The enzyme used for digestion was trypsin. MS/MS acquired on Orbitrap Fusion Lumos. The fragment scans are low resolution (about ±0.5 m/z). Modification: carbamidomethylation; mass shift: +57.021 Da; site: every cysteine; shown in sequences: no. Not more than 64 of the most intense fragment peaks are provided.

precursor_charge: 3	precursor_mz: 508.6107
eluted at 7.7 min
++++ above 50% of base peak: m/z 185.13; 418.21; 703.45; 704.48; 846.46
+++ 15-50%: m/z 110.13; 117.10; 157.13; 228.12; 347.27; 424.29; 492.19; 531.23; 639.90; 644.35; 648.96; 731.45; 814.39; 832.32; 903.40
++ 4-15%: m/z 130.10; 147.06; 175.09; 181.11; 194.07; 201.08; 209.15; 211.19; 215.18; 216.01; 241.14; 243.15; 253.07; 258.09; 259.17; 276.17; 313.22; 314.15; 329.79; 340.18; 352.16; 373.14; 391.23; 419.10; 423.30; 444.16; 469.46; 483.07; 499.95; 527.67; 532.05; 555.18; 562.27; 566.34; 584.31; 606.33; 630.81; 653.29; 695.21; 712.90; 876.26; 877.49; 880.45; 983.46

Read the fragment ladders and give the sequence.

The neutral mass of the precursor (m/z 508.6107, 3+) is 1522.810 Da.

y ions, from the C-terminus, starting at water plus a proton (19.018):
y1 175.09: +156.07 = R
y2 276.17: +101.08 = T
y3 347.27: +71.10 = A
y4 418.21: +70.94 = A
y5 531.23: +113.02 = L/I
y6 644.35: +113.12 = L/I
y7 731.45: +87.10 = S
y8 846.46: +115.01 = D
y9 983.46: +137.00 = H
The gap from the last y ion to the whole peptide (MH+) is 540.36, which corresponds to a stretch that the mass alone does not identify

b ions in order from the N-terminus, measured from a proton (1.007):
b2 228.12: +227.11 = possibly A + R, or K/Q + V, or L/I + N
b? 880.45: +652.33 = a stretch that the mass alone does not identify

From b 228.12, y 983.46 and the neutral mass: 313.24 = a stretch that the mass alone does not identify

The steps fix {227.11}{313.24}HDSLLAATR, where a mass stands for residues that they leave open. Any L could be I.

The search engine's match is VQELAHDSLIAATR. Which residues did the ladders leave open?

227.11 Da is VQ, whose residues add up to 227.127.
313.24 Da is ELA, whose residues add up to 313.164.
Peptide mass: 1522.810 Da (calculated).

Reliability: secure
Peak annotations:
  110.13 imm H
  157.13 y1-H2O
  175.09 y1
  211.19 b2-NH3
  228.12 b2
  258.09 y2-H2O
  259.17 y2-NH3
  276.17 y2
  347.27 y3
  418.21 y4
  419.10 y4+i
  492.19 y9(2+)
  527.67 y10(2+)
  531.23 y5
  532.05 y5+i
  584.31 y11(2+)
  639.90 y12-H2O(2+)
  644.35 y6
  648.96 y12(2+)
  712.90 y13(2+)
  731.45 y7
  846.46 y8
  880.45 b8
  983.46 y9